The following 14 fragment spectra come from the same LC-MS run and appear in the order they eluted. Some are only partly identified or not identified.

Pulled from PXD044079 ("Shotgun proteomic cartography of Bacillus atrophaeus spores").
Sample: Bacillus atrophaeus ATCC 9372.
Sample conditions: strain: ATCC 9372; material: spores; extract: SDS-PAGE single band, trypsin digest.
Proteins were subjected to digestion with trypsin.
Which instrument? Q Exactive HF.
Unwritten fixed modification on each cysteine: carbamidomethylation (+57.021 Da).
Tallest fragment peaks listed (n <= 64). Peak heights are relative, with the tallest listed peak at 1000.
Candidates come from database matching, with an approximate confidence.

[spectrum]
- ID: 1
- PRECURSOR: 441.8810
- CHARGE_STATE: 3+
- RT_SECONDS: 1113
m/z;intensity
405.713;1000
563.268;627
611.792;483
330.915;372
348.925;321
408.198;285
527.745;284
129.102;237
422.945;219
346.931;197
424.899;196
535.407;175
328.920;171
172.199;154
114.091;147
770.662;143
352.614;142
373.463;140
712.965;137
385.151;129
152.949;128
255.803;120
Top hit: TPAEDYRTQSR
Posterior probability: 90%
Bonds covered: 4 of 10
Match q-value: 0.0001
Order not shown by the fragments: E4-D5, Y6-R11
Fragment matches: 405.71 y6 2+ | 408.20 y10 3+ | 527.75 y8 2+ | 563.27 y9 2+ | 611.79 y10 2+

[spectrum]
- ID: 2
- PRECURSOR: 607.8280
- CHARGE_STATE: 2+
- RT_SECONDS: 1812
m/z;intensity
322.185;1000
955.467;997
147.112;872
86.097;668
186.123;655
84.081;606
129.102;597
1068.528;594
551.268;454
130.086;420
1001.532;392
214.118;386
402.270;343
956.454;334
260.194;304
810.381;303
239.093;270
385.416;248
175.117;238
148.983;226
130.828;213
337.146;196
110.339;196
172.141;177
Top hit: NVNVDRDAAIK
Posterior probability: 90%
Bonds covered: 4 of 10
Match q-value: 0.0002
Order not shown by the fragments: N1-V2, N3-D7
Fragment matches: 84.08 Imm-K-NH3 | 86.10 Imm-L/I | 129.10 y1-H2O | 130.09 y1-NH3 | 147.11 y1 | 186.12 a2 | 214.12 b2 | 260.19 y2 | 402.27 y4 | 955.47 b9 | 1001.53 y9 | 1068.53 b10

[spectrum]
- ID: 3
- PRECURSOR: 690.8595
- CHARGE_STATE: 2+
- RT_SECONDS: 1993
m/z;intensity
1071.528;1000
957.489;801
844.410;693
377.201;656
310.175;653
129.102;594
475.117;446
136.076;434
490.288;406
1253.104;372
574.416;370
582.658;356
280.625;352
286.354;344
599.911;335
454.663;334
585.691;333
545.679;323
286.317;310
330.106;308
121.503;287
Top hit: IASRSEEALNYK
Posterior probability: 90%
Bonds covered: 3 of 11
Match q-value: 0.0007
Order not shown by the fragments: I1-A8, Y11-K12
Fragment matches: 129.10 y1-H2O | 136.08 Imm-Y | 310.18 y2 | 844.41 b8 | 957.49 b9 | 1071.53 b10

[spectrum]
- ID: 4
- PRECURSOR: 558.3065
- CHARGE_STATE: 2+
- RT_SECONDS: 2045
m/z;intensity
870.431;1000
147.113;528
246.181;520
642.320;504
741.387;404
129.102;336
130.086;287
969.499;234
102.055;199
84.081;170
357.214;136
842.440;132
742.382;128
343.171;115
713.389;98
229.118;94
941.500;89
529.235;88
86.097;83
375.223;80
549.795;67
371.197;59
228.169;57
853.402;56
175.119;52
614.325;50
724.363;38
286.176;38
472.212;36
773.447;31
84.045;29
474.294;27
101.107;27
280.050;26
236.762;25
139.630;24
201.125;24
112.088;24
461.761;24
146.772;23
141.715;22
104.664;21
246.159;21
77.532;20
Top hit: RADEGIVEVK
Posterior probability: 99%
Bonds covered: 7 of 9
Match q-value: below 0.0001
Order not shown by the fragments: R1-D3
Fragment matches: 84.05 Imm-E-H2O | 84.08 Imm-K-NH3 | 86.10 Imm-L/I | 101.11 Imm-K | 102.06 Imm-E | 112.09 Imm-R-NH3 | 129.10 y1-H2O | 130.09 y1-NH3 | 147.11 y1 | 201.13 internal VE-CO | 228.17 y2-H2O | 229.12 internal VE | 246.18 y2 | 343.17 b3 | 357.21 y3-H2O | 371.20 b7 2+ | 375.22 y3 | 472.21 b4 | 474.29 y4 | 529.24 b5 | 549.80 prec-NH3 2+ | 614.33 a6 | 642.32 b6 | 713.39 a7 | 724.36 b7-NH3 | 741.39 b7 | 773.45 y7 | 842.44 a8 | 853.40 b8-NH3 | 870.43 b8 | 941.50 y9-H2O | 969.50 b9

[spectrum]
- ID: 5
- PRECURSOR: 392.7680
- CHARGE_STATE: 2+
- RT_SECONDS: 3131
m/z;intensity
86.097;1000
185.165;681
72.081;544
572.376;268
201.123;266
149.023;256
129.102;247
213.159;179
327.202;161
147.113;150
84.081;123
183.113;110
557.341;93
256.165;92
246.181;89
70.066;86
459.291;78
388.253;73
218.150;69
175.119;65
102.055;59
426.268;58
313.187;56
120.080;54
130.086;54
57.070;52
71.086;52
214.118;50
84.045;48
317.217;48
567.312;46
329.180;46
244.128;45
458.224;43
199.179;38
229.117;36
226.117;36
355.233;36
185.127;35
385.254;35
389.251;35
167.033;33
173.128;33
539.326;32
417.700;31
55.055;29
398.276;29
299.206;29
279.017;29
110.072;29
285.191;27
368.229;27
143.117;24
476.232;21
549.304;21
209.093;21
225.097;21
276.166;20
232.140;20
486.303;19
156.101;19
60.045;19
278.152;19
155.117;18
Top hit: VILAAAVK
Posterior probability: 99%
Bonds covered: 6 of 7
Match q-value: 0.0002
Order not shown by the fragments: V1-I2
Fragment matches: 72.08 Imm-V | 84.08 Imm-K-NH3 | 86.10 Imm-L/I | 129.10 y1-H2O | 130.09 y1-NH3 | 147.11 y1 | 185.13 internal LA | 185.17 a2 | 213.16 b2 | 214.12 internal AAA | 246.18 y2 | 256.17 internal LAA | 299.21 y3-H2O | 313.19 internal AAAV | 317.22 y3 | 327.20 internal LAAA | 388.25 y4 | 459.29 y5 | 572.38 y6

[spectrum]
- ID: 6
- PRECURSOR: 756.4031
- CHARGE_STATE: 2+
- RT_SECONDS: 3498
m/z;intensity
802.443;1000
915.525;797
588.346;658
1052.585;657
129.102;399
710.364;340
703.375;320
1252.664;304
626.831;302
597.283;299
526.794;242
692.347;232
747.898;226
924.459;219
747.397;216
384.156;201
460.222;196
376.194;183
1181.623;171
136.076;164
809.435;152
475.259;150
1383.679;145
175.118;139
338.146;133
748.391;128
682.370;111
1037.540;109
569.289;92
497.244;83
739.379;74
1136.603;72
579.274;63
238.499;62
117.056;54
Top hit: KMAEHIVDLVSNR
Posterior probability: 99%
Bonds covered: 11 of 12
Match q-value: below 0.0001
Order not shown by the fragments: S11-N12
Fragment matches: 175.12 y1 | 338.15 internal AEH | 376.19 y3 | 460.22 b4 | 475.26 y4 | 526.79 y9 2+ | 569.29 a5 | 579.27 b5-H2O | 588.35 y5 | 597.28 b5 | 626.83 y11 2+ | 682.37 a6 | 692.35 y12 2+ | 703.38 y6 | 710.36 b6 | 747.40 prec-H2O 2+ | 747.90 prec-NH3 2+ | 802.44 y7 | 809.44 b7 | 915.53 y8 | 924.46 b8 | 1037.54 b9 | 1052.59 y9 | 1136.60 b10 | 1181.62 y10 | 1252.66 y11

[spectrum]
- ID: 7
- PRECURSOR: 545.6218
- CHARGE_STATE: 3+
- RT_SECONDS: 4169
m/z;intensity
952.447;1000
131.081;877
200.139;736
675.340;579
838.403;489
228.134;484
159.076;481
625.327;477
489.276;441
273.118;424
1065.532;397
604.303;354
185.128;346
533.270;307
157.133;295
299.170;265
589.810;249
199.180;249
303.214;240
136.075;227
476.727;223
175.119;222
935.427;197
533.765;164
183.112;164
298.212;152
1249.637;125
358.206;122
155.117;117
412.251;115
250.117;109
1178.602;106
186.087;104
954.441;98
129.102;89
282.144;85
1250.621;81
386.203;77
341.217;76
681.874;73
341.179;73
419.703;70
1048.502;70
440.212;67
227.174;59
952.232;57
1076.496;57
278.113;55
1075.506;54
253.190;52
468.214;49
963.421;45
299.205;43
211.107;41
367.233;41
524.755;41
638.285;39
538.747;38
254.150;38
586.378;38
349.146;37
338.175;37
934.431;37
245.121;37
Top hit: SANIALINYADGEKR
Posterior probability: 99%
Bonds covered: 12 of 14
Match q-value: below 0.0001
Order not shown by the fragments: S1-A2, G12-E13
Fragment matches: 131.08 a2 | 136.08 Imm-Y | 157.13 internal IA-CO | 159.08 b2 | 175.12 y1 | 185.13 internal IA | 186.09 internal AN | 199.18 internal LI-CO | 200.14 internal NI-CO | 227.17 internal LI | 228.13 internal NI | 245.12 a3 | 250.12 internal NY-CO | 273.12 b3 | 278.11 internal NY | 298.21 internal IAL | 299.17 internal ANI | 303.21 y2 | 338.18 y6 2+ | 341.22 internal LIN | 358.21 a4 | 386.20 b4 | 412.25 internal NIAL | 419.70 y7 2+ | 440.21 b5-NH3 | 468.21 y8-NH3 2+ | 476.73 y8 2+ | 489.28 y4 | 524.76 y9-NH3 2+ | 533.27 y9 2+ | 589.81 y10 2+ | 604.30 y5 | 625.33 y11 2+ | 675.34 y6 | 681.87 y12 2+ | 838.40 y7 | 934.43 y8-H2O | 935.43 y8-NH3 | 952.45 y8 | 1048.50 y9-NH3 | 1065.53 y9 | 1178.60 y10 | 1249.64 y11

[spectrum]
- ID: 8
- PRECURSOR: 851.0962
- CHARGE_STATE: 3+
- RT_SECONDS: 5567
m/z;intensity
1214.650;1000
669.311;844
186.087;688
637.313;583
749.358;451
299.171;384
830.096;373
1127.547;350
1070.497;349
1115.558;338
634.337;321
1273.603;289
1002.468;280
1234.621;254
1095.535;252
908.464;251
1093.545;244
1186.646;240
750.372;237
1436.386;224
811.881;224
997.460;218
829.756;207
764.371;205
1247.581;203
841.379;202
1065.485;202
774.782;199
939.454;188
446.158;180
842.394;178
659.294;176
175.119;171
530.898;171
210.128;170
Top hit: GQILFDGRDLVPM(ox)SEKDMQSIR
Posterior probability: 90%
Bonds covered: 7 of 21
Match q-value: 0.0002
Order not shown by the fragments: G1-Q2, L4-D6, G7-V11, P12-K16, M18-I21
Fragment matches: 175.12 y1 | 186.09 b2 | 299.17 b3 | 634.34 y5 | 637.31 y11-CH4SO 2+ | 669.31 y11 2+ | 749.36 y6 | 829.76 prec-CH4SO 3+ | 830.10 prec-CH4SO 3+ M+1 | 939.45 y16 2+ | 1214.65 b11

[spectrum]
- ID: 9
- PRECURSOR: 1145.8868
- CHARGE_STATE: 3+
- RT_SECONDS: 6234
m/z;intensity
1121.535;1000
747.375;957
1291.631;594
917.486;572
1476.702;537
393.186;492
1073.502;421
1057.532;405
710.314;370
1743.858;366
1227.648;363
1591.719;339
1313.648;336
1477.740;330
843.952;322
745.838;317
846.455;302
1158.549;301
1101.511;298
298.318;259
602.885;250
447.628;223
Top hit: TPGHPEYGHTAGVDATTGPLGQGIGM(ox)AVGMAIAER
Posterior probability: 90%
Bonds covered: 13 of 34
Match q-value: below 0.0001
Order not shown by the fragments: T1-H4, P5-D14, P19-L20, G21-Q22, G25-M26, G29-R35
Fragment matches: 393.19 b4 | 710.31 b14 2+ | 745.84 b15 2+ | 747.38 y7 | 843.95 y17 2+ | 846.46 y8 | 917.49 y9 | 1057.53 y22-H2O 2+ | 1101.51 b23 2+ | 1121.54 y11 | 1227.65 y13-CH4SO | 1291.63 y13 | 1476.70 y15 | 1591.72 b16 | 1743.86 y18

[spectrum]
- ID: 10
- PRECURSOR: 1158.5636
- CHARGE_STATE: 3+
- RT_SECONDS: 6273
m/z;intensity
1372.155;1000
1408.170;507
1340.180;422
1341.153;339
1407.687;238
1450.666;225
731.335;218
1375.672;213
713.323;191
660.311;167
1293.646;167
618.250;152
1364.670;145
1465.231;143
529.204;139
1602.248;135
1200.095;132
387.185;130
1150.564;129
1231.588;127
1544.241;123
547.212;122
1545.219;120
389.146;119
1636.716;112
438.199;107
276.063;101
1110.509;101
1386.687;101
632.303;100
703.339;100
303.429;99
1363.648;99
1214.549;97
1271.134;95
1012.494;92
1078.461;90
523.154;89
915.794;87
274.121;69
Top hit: TGIDCLAPALGSVHGPYKGEPNLGFEEM(ox)EAIGK
Posterior probability: 60%
Fragment matches: 274.12 internal CL | 276.06 internal DC | 387.19 b4 | 389.15 internal IDC | 529.20 b5-H2O | 547.21 b5 | 632.30 a6 | 660.31 b6 | 703.34 a7 | 713.32 b7-H2O | 731.34 b7 | 1012.49 b10 | 1150.56 y21-H2O 2+ | 1231.59 y23 2+ | 1341.15 b26 2+ | 1363.65 y26-NH3 2+ | 1372.16 y26 2+ | 1386.69 y13-CH4SO | 1407.69 y27 2+ | 1450.67 y13 | 1544.24 y29 2+ | 1636.72 y15

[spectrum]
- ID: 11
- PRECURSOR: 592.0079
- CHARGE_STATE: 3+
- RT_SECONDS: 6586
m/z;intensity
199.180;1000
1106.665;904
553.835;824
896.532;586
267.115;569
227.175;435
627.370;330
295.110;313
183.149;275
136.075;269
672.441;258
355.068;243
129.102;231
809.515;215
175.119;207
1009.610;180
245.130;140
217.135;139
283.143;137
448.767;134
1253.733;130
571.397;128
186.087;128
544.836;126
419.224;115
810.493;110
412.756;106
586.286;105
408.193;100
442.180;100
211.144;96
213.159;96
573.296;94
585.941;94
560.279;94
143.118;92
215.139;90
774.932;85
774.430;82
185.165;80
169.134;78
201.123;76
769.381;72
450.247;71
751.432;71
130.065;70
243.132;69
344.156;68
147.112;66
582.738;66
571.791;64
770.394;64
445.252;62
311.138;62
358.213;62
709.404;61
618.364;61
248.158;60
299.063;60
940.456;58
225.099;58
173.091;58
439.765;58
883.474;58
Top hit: IIMYFPISHTAVLLR
Posterior probability: 99%
Bonds covered: 9 of 14
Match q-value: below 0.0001
Order not shown by the fragments: S8-H9, A11-L14
Fragment matches: 136.08 Imm-Y | 173.09 internal TA | 175.12 y1 | 183.15 internal PI-CO | 185.17 internal VL-CO | 199.18 a2 | 201.12 internal IS | 211.14 internal PI | 213.16 internal VL | 217.14 internal IM-CO | 225.10 internal SH | 227.18 b2 | 245.13 internal IM | 267.12 internal MY-CO | 283.14 internal YF-CO | 295.11 internal MY | 311.14 internal YF | 358.21 b3 | 408.19 internal IMY | 439.77 y8-H2O 2+ | 442.18 internal MYF | 448.77 y8 2+ | 544.84 y10-H2O 2+ | 553.84 y10 2+ | 571.40 y5 | 618.36 y11-H2O 2+ | 627.37 y11 2+ | 672.44 y6 | 774.43 y13 2+ | 774.93 y13 2+ M+1 | 896.53 y8 | 1009.61 y9 | 1106.67 y10 | 1253.73 y11

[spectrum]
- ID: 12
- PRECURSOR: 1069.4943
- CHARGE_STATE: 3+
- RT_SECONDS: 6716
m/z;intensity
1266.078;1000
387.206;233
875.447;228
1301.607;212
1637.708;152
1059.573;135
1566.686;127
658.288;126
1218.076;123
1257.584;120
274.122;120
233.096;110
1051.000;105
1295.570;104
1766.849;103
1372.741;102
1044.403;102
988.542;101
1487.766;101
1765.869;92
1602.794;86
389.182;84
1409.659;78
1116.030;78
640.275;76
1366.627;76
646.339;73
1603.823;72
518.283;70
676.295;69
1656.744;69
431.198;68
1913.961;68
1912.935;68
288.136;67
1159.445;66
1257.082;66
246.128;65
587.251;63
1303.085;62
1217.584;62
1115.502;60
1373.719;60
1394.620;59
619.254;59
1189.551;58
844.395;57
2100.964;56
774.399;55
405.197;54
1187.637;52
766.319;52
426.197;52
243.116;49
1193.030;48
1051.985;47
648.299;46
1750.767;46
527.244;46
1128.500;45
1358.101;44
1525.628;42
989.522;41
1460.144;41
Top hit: GVMTSEAPGFEGMFYDDANKAITQQLEEK
Posterior probability: 99%
Bonds covered: 19 of 28
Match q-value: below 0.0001
Order not shown by the fragments: G1-M3, S5-E6, G9-F10, G12-M13, A18-K20, E27-K29
Fragment matches: 233.10 internal MT | 288.14 b3 | 389.18 b4 | 405.20 y3 | 518.28 y4 | 587.25 b6-H2O | 619.25 internal PGFEGM | 646.34 y5 | 648.30 a7 | 658.29 b7-H2O | 676.30 b7 | 774.40 y6 | 875.45 y7 | 988.54 y8 | 1051.00 y18 2+ | 1059.57 y9 | 1115.50 y19 2+ | 1217.58 y21 2+ | 1218.08 y21 2+ M+1 | 1257.08 y22-H2O 2+ | 1257.58 y22-NH3 2+ | 1266.08 y22 2+ | 1301.61 y23 2+ | 1372.74 y12 | 1409.66 y25 2+ | 1460.14 y26 2+ | 1487.77 y13 | 1566.69 y28-NH3 2+ | 1602.79 y14 | 1765.87 y15 | 1912.94 y16 | 2100.96 y18

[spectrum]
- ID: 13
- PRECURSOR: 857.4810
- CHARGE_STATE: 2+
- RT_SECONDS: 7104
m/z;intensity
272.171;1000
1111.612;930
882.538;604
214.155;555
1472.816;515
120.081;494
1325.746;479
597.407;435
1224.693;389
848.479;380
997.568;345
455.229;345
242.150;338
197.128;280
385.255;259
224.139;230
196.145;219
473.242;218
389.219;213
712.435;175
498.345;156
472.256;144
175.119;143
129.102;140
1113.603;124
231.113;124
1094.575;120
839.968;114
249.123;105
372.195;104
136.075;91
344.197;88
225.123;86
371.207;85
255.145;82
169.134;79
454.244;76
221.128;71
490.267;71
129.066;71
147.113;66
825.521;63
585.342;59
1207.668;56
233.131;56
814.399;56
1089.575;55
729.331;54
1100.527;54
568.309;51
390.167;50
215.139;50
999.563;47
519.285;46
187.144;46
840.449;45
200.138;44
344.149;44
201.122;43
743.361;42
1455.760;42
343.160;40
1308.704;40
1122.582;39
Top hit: QLFTLNDGLDVLIPR
Posterior probability: 99%
Bonds covered: 13 of 14
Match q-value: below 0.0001
Order not shown by the fragments: Q1-L2
Fragment matches: 120.08 Imm-F | 175.12 y1 | 187.14 internal TL-CO | 197.13 internal TL-H2O | 214.16 a2 | 215.14 internal TL | 221.13 internal FT-CO | 224.14 b2-H2O | 225.12 b2-NH3 | 231.11 internal FT-H2O | 242.15 b2 | 249.12 internal FT | 255.15 y2-NH3 | 272.17 y2 | 343.16 internal LND | 371.21 b3-H2O | 372.20 b3-NH3 | 385.26 y3 | 389.22 b3 | 472.26 b4-H2O | 473.24 b4-NH3 | 490.27 b4 | 498.35 y4 | 585.34 b5-H2O | 597.41 y5 | 712.44 y6 | 825.52 y7 | 848.48 prec-H2O 2+ | 882.54 y8 | 997.57 y9 | 1094.58 y10-NH3 | 1100.53 b10-NH3 | 1111.61 y10 | 1207.67 y11-NH3 | 1224.69 y11 | 1308.70 y12-NH3 | 1325.75 y12 | 1472.82 y13

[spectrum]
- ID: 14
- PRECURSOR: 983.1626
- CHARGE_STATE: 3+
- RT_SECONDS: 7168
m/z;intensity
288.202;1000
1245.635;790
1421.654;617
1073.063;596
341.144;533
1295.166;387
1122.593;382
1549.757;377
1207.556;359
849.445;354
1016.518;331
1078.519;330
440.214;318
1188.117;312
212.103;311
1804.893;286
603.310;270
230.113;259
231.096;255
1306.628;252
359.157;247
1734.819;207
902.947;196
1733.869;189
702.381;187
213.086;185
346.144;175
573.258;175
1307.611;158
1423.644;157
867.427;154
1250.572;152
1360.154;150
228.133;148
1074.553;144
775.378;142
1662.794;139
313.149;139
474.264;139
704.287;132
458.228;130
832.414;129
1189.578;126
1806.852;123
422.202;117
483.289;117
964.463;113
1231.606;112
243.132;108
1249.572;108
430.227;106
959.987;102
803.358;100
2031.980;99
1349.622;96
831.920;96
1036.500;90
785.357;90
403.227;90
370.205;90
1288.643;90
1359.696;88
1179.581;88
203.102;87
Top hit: GATEVDMVINIAALKDVENDFVEADIR
Posterior probability: 99%
Bonds covered: 22 of 26
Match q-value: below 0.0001
Order not shown by the fragments: G1-T3, N10-I11, I26-R27
Fragment matches: 203.10 internal TE-CO | 212.10 b3-H2O | 213.09 internal TE-H2O | 228.13 internal IN | 230.11 b3 | 231.10 internal TE | 288.20 y2 | 341.14 b4-H2O | 346.14 internal VDM | 359.16 b4 | 370.21 internal NIAA | 403.23 y3 | 430.23 a5 | 440.21 b5-H2O | 458.23 b5 | 474.26 y4 | 573.26 b6 | 603.31 y5 | 702.38 y6 | 704.29 b7 | 775.38 y13 2+ | 785.36 b8-H2O | 803.36 b8 | 831.92 y14 2+ | 832.41 y7-NH3 | 849.45 y7 | 867.43 y15 2+ | 902.95 y16 2+ | 964.46 y8 | 1016.52 y18 2+ | 1073.06 y19 2+ | 1078.52 y9 | 1122.59 y20 2+ | 1188.12 y21 2+ | 1207.56 y10 | 1245.64 y22 2+ | 1295.17 y23 2+ | 1306.63 y11 | 1359.70 y24 2+ | 1421.65 y12 | 1549.76 y13 | 1733.87 y15 | 1804.89 y16